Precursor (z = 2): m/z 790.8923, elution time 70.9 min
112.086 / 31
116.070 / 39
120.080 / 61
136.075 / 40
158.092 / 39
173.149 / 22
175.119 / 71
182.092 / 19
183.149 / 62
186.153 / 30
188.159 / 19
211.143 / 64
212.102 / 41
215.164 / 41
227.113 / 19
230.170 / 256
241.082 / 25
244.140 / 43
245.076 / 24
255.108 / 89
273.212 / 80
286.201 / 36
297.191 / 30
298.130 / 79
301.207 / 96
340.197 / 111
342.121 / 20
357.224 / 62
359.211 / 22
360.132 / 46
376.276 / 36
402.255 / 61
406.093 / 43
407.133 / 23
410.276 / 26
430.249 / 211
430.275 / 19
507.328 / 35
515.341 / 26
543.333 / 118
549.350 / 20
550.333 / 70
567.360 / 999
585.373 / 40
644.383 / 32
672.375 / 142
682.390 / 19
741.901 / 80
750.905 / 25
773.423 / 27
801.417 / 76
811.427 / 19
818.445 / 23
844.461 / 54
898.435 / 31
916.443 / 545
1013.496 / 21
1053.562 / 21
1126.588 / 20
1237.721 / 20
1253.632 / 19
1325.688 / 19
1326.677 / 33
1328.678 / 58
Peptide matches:
1. (tmt)-AELEEDPILS(ph)R (99%)
Molecular formula: C62[13C]4H111N15[15N]O26P
Error: +0.2 ppm
Matched intensity: 71%
Protein: Sex comb on midleg-like protein 1 (SCML1, Q9UN30)
Organism: Homo sapiens
Neutral mass: 1579.770 Da
Annotated peaks: y5-H3PO4 567.360; b6 916.443; whole tag 230.170; b2 430.249; b4 672.375; b3 543.333; b1 301.207; a1 273.212; p-H3PO4(2+) 741.901; b5 801.417; y1 175.119; internal PI 211.143; internal PI-CO 183.149; y3-H3PO4 357.224; a2 402.255; y2-H3PO4 244.140; y1-NH3 158.092; a4 644.383; b6-H2O 898.435; Imm-R-NH3 112.086; a5 773.423; a3 515.341; internal ED 245.076; y9-H3PO4 1053.562; b7 1013.496; b8 1126.588; y6-H3PO4 682.390; y7-H3PO4 811.427

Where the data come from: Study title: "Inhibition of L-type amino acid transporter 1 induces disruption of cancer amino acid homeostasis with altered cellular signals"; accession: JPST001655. The biological material was derived from Homo sapiens. Tryptic phosphopeptides enriched by Fe(III)-IMAC, TMT 10-plex labeled, mixed, high pH C18 fractionated; nano LC-MS/MS on Q Exactive, MS2-based TMT quantitation. The enzyme used for digestion was trypsin. The instrument was Q Exactive.